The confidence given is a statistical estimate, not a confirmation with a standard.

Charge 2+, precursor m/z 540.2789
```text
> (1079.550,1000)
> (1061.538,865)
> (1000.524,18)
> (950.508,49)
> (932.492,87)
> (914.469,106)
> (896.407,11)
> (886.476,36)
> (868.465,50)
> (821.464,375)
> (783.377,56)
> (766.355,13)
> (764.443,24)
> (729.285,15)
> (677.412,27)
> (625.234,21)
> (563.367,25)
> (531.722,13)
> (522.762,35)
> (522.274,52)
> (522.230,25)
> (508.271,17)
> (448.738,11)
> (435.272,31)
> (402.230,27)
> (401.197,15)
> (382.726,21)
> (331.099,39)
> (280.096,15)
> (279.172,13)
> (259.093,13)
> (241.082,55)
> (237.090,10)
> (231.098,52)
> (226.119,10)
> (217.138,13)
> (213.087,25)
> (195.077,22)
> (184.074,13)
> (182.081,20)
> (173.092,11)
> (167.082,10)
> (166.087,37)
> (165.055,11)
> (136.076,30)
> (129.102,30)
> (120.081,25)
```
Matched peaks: 166.087 y1 | 279.172 y2 | 435.272 y3 | 563.367 y4 | 677.412 y5 | 764.443 y6 | 382.726 y6++ | 821.464 y7 | 950.508 y8 | 259.093 b2 | 401.197 b7++ | 914.469 b8 | 402.230 y7-H2O++ | 932.492 y8-H2O | 241.082 b2-H2O | 783.377 b7-H2O | 448.738 b8-H2O++ | 231.098 a2 | 886.476 a8 | 1079.550 prec | 120.081 immonium F
Candidates, best first: {"EEGSNKRLF": "99%"}
PTMs: none
Calculated mass: 1078.5407 Da
Share of listed intensity explained: 60%
Backbone bonds with an ion: 8 of 8
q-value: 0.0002
Source protein: Proteasome subunit alpha type-3 (PSMA3, P25788)
Observed mass: 1078.543 Da

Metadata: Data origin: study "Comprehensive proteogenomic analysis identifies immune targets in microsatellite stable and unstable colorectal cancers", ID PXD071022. The material is from Homo sapiens. Undigested sample; no protease applied. What were the spectra measured on? Orbitrap Ascend.